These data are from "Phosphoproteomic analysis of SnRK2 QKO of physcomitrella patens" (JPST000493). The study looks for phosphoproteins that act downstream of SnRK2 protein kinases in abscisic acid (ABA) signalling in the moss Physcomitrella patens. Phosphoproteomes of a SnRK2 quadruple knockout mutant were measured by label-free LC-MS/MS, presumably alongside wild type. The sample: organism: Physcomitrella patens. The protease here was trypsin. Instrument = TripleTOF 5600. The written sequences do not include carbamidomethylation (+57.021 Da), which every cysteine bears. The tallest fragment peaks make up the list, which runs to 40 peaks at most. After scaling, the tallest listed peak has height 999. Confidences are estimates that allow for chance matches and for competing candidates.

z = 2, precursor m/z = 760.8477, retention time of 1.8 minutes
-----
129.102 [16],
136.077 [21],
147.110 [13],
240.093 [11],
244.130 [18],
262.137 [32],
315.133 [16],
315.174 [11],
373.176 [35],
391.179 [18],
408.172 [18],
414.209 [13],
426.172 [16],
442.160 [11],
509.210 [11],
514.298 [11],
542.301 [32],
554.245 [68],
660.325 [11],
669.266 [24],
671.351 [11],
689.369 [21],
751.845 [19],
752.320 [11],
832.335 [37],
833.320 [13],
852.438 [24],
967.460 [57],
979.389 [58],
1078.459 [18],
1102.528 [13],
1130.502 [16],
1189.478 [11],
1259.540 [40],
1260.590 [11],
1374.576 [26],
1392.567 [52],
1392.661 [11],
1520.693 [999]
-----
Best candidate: KGEQVFYDYEDK - 99%
Modifications: none
Monoisotopic mass: 1519.6831 Da
Explained intensity: 37%
Bond coverage: 9 of 11
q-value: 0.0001
Annotated peaks:
- y1-H2O, 129.102
- immonium Y, 136.077
- y1, 147.110
- y2-H2O, 244.130
- y2, 262.137
- y3-H2O, 373.176
- y3, 391.179
- YDY internal, 442.160
- b5, 542.301
- y4, 554.245
- y5, 669.266
- b6-H2O, 671.351
- b6, 689.369
- precursor-H2O++, 751.845
- precursor-NH3++, 752.320
- y6, 832.335
- b7, 852.438
- b8, 967.460
- y7, 979.389
- y8, 1078.459
- b9, 1130.502
- y9-NH3, 1189.478
- b10, 1259.540
- b11, 1374.576
- y11, 1392.567